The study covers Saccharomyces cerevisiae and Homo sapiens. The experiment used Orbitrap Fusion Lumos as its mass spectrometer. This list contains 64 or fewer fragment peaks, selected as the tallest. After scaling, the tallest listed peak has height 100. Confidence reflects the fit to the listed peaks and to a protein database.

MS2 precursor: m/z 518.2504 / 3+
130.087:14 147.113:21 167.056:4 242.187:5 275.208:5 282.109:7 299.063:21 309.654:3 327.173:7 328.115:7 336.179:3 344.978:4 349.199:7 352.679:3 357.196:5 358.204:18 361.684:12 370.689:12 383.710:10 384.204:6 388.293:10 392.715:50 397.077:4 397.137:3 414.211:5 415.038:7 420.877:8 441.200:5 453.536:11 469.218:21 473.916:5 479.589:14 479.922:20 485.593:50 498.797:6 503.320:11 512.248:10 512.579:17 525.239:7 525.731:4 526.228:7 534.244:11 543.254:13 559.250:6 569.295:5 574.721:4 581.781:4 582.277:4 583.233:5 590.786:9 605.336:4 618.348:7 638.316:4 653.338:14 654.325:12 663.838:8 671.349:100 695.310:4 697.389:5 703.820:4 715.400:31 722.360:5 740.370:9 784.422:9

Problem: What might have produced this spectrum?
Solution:
1) QREEKS[+79.9663]PDDLKK 0.99

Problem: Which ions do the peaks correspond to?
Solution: 130.09 = y1-NH3; 147.11 = y1; 242.19 = int LK; 275.21 = y2; 327.17 = b5-H2O(2+); 328.12 = int PDD; 336.18 = b5(2+); 349.20 = y6-H2O(2+); 358.20 = y6(2+); 370.69 = b6-H3PO4(2+); 388.29 = y3; 392.72 = y7-H3PO4(2+); 414.21 = b3; 441.20 = int PDDL; 485.59 = p-H3PO4(3+); 503.32 = y4; 512.25 = p-H2O(3+); 512.58 = p-NH3(3+); 525.24 = b4-H2O; 526.23 = b4-NH3; 534.24 = b9-H3PO4(2+); 543.25 = b4; 569.30 = int PDDLK; 574.72 = b9-NH3(2+); 583.23 = b9(2+); 590.79 = b10-H3PO4(2+); 618.35 = y5; 653.34 = b5-H2O; 654.33 = b5-NH3; 671.35 = b5; 695.31 = b11-NH3(2+); 697.39 = y6-H2O; 703.82 = b11(2+); 715.40 = y6; 740.37 = b6-H3PO4; 784.42 = y7-H3PO4

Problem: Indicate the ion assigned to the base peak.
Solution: Ion: b5. m/z: 671.349. Corresponds to the first 5 residues (QREEK), charge 1+.

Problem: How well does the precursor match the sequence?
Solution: Calculation gives m/z 518.2504, hence an error of 0.0 ppm.

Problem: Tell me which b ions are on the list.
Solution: b3, b4, b5, b9 and b11.

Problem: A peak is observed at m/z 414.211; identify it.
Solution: It is b3 at m/z 414.211: the first 3 residues (QRE), charge 1+.